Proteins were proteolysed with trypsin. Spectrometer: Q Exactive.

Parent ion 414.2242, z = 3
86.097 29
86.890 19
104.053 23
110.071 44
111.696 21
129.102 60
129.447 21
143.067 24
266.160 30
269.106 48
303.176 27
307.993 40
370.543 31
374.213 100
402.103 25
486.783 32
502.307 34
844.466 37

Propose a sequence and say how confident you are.
* MHKDINKAQR, 0.99

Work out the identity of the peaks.
374.213,y3
269.106,b2
110.071,H immonium
844.466,y7
502.307,y4
486.783,y8(2+)
370.543,y9(3+)
266.160,internal HK
86.097,L/I immonium
303.176,y2
104.053,M immonium